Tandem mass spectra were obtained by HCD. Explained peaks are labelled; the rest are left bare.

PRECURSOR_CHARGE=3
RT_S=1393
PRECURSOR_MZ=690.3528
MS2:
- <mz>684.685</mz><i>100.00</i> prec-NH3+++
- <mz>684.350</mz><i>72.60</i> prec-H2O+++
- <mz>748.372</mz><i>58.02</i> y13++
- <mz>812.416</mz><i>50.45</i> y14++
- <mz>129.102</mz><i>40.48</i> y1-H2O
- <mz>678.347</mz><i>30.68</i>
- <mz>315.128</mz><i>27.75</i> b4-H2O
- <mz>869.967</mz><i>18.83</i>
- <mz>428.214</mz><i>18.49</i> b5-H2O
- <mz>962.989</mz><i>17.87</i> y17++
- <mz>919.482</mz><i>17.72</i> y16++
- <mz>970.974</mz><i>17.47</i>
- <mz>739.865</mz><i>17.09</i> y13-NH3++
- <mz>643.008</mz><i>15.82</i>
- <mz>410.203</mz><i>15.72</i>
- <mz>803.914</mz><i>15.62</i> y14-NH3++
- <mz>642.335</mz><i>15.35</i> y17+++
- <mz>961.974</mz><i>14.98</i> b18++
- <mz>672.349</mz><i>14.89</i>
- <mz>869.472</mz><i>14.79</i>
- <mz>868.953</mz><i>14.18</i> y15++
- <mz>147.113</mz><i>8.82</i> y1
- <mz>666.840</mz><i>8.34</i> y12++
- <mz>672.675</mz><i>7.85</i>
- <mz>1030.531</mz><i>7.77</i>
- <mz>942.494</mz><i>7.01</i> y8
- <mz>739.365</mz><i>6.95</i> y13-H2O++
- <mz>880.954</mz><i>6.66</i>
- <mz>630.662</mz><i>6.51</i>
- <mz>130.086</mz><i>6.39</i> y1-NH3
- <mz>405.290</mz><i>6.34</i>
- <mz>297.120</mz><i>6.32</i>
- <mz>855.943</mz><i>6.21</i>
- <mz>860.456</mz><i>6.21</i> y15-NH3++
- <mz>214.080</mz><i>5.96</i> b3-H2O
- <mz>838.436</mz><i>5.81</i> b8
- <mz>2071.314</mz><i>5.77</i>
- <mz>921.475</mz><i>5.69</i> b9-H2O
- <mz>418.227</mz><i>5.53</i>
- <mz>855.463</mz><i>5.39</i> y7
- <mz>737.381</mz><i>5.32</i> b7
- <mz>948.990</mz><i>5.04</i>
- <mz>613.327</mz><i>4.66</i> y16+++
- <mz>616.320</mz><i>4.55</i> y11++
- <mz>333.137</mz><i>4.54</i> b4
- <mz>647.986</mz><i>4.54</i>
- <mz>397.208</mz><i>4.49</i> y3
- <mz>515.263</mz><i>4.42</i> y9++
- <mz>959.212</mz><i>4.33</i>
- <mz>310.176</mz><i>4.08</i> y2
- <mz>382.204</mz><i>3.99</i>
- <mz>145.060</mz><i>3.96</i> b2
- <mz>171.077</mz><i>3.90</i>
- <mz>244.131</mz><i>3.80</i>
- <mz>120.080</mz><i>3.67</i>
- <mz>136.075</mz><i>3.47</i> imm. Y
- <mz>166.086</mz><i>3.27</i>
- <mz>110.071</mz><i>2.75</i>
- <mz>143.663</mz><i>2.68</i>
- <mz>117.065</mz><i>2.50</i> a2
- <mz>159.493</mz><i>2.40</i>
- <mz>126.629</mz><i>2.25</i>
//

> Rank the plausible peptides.
GSSTIKYTTTSSSSRKSYK
Reliability: near certain, 99%